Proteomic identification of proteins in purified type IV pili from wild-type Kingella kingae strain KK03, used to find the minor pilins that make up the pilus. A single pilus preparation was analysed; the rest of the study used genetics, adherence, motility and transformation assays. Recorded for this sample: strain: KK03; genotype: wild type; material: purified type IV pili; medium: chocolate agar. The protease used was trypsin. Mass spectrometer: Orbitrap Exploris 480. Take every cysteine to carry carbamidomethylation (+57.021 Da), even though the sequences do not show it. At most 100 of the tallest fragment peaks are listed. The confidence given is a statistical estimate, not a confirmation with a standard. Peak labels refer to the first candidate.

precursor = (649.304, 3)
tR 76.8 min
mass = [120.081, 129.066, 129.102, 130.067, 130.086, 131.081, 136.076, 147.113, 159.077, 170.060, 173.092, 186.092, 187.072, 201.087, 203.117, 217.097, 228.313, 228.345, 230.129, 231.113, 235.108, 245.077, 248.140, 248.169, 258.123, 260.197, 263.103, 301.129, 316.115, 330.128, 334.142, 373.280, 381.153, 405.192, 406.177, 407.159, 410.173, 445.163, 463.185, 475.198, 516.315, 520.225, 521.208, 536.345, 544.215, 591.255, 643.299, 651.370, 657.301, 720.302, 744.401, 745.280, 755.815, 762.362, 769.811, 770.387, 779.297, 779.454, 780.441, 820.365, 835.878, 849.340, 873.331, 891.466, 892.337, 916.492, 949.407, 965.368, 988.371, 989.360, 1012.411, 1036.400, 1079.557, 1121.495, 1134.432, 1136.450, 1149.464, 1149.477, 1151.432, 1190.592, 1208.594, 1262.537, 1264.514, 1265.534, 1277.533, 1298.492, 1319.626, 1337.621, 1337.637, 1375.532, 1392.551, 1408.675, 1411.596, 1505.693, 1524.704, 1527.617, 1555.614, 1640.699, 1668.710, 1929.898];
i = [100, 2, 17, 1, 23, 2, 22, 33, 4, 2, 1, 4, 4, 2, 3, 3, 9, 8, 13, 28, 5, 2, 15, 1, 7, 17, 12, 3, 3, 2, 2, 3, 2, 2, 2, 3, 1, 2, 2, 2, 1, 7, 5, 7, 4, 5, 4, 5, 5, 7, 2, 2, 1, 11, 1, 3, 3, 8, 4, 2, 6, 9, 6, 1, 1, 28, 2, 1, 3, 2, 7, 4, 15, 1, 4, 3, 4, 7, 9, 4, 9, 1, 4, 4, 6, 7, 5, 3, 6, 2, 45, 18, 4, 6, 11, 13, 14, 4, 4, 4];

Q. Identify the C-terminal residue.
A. K, that is, lysine.

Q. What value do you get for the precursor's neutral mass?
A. A neutral mass of 1944.890 Da follows from (m/z − 1.00728) × 3.

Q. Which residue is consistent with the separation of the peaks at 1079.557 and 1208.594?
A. Gap: 129.037 | Match: glutamate (E) | Residue mass: 129.043

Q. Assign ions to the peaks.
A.
y1 147.113
y2 260.197
y3 373.280
y4 536.345
y5 651.370
y7 916.492
y8 1079.557
y9 1208.594
y10 1337.637
y11 1408.675
y12++ 762.362
y1-H2O 129.102
y1-NH3 130.086
y9-H2O 1190.592
y10-H2O 1319.626
y12-H2O 1505.693
b2-H2O 258.123
b3-H2O 405.192
b3-NH3 406.177
b4-H2O 520.225
b4-NH3 521.208
b5-H2O 591.255
b6-H2O 720.302
b7-H2O 849.340
b8-H2O 1012.411
b9-H2O 1149.464
b10-H2O 1277.533
b11-H2O 1392.551
b12-H2O 1555.614
b13-H2O 1668.710
a2 248.140
prec-H2O+++ 643.299
internal-DA-CO 159.077
internal-AE-CO 173.092
internal-DA 187.072
internal-AE 201.087
internal-FD-CO 235.108
internal-FD 263.103
internal-YH 301.129
internal-DAE 316.115
internal-AEE 330.128
internal-FDA 334.142
internal-HQD 381.153
internal-QDY 407.159
internal-FFD 410.173
internal-FDAE 463.185
internal-YHQD 544.215
imm. F 120.081
imm. Y 136.076

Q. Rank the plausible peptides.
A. {"QFFDAEEYHQDYLIK": "near certain"}